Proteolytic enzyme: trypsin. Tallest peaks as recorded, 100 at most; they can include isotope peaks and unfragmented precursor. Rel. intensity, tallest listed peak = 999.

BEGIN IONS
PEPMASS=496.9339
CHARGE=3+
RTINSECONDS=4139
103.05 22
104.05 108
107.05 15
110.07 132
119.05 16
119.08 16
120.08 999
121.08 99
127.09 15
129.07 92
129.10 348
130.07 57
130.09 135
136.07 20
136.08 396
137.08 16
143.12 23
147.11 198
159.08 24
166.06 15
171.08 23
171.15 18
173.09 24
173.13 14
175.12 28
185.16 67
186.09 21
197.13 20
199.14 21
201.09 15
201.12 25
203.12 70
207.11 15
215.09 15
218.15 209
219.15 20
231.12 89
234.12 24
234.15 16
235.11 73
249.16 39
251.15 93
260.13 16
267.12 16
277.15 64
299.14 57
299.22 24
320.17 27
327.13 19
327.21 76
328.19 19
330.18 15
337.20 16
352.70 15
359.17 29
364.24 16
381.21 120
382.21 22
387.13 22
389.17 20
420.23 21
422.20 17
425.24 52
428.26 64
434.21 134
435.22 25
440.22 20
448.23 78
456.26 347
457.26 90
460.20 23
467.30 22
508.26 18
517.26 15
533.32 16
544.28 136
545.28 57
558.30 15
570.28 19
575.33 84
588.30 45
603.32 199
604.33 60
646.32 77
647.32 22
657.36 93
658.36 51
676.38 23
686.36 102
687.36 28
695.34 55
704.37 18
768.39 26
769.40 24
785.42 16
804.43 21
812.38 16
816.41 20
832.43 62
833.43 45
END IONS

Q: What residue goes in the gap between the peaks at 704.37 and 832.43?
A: Here the gap is 128.06, a match for glutamine (Q) with its residue mass of 128.06.

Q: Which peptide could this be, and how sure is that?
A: [+57.0215]-RLEFTQLYYAK
Confidence: highly likely, 85%

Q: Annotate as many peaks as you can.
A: y1 at 147.11, y2 at 218.15, y3 at 381.21, y4 at 544.28, y5 at 657.36, y6 at 785.42, b2 at 327.21, b3 at 456.26, b4 at 603.32, b5 at 704.37, b6 at 832.43, y1-H2O at 129.10, y1-NH3 at 130.09, y2-NH3 at 201.12, y6-NH3 at 768.39, b5-H2O at 686.36, a2 at 299.22, a3 at 428.26, a4 at 575.33, a5 at 676.38, a6 at 804.43, internal-YA-CO at 207.11, internal-YA at 235.11, internal-LY-CO at 249.16, internal-LY at 277.15, internal-YY-CO at 299.14, internal-YY at 327.13, internal-LYY at 440.22, imm. F at 120.08, imm. Y at 136.08, imm. F isotope at 121.08, imm. Y isotope at 137.08, y2 isotope at 219.15, y3 isotope at 382.21, b3 isotope at 457.26, y4 isotope at 545.28, b4 isotope at 604.33, y5 isotope at 658.36, y6-NH3 isotope at 769.40, b6 isotope at 833.43

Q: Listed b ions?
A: b2, b3, b4, b5 and b6.

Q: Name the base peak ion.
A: m/z 120.08 is imm. F: the immonium ion of phenylalanine.

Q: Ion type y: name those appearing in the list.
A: y1, y2, y3, y4, y5 and y6.

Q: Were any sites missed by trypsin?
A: Count: 1. Location: after R1.